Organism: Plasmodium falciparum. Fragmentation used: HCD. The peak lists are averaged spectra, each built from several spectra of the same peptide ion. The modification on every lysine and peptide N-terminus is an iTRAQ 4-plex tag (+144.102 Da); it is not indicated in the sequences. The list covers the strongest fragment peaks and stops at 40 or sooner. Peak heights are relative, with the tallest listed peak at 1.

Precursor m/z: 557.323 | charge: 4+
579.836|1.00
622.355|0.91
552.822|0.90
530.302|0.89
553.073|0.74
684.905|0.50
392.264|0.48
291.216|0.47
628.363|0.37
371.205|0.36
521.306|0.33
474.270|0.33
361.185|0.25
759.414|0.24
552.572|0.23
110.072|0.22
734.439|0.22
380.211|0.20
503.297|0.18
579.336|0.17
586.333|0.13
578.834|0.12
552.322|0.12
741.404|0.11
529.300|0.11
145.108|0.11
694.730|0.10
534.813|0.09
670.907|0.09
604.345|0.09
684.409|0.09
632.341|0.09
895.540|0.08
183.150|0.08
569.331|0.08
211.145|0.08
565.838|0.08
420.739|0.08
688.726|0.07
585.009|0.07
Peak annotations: [(291.22, "y1+"), (392.26, "y2+"), (521.31, "y3+"), (622.36, "y4+"), (759.41, "y5+"), (380.21, "y5++"), (534.81, "y8++"), (585.01, "y13+++"), (361.19, "b2+"), (474.27, "b3+"), (530.30, "b7++"), (579.84, "b8++"), (628.36, "b9++"), (684.91, "b10++"), (734.44, "b11++"), (569.33, "b13+++"), (503.30, "y3-H2O+"), (604.35, "y4-H2O+"), (741.40, "y5-H2O+"), (371.21, "y5-H2O++"), (420.74, "y6-H2O++"), (552.82, "prec-H2O++++"), (553.07, "prec-NH3++++"), (183.15, "int. IP-CO"), (211.15, "int. IP"), (586.33, "int. PTKD"), (110.07, "Imm-H"), (145.11, "intact tag")]
Peptide call: SEIPTKDVPIVHTETK - near certain
Modifications: only the fixed ones
Cleavages seen: 11 of 15